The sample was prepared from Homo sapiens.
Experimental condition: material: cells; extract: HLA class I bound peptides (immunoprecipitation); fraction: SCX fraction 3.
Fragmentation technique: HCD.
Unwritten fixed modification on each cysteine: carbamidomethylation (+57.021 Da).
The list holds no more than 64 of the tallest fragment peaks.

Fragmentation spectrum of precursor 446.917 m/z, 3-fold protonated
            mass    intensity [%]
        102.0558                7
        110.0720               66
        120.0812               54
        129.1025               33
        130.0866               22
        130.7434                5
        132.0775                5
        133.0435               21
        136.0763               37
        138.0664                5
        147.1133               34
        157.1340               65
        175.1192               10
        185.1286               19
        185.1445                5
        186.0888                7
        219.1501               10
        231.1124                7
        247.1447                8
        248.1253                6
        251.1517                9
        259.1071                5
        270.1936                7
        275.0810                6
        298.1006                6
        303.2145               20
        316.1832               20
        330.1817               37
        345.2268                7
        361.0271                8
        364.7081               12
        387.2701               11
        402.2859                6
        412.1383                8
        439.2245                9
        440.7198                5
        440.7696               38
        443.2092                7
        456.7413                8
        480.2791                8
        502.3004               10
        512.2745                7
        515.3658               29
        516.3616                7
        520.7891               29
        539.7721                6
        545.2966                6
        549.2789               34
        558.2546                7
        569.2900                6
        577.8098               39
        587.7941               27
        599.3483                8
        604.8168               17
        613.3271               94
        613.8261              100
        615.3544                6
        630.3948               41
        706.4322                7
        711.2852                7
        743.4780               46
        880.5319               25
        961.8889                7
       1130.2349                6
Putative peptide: LANCHLDLVRK
Estimated confidence: near certain, 99%
Other candidates: n/a
PTMs: only the fixed ones; Share of listed intensity explained: 64%; Cleavages seen: 10 of 10
Annotation: 147.11 -> y1+ | 303.21 -> y2+ | 402.29 -> y3+ | 515.37 -> y4+ | 630.39 -> y5+ | 743.48 -> y6+ | 880.53 -> y7+ | 440.77 -> y7++ | 520.79 -> y8++ | 577.81 -> y9++ | 613.33 -> y10++ | 185.13 -> b2+ | 129.10 -> y1-H2O+ | 130.09 -> y1-NH3+ | 512.27 -> y8-NH3++ | 569.29 -> y9-NH3++ | 604.82 -> y10-NH3++ | 157.13 -> a2+ | 186.09 -> int(AN) | 251.15 -> int(HL) | 275.08 -> int(NC) | 412.14 -> int(NCH) | 110.07 -> imm H | 133.04 -> imm C(cam) | 613.83 -> y10++ 13C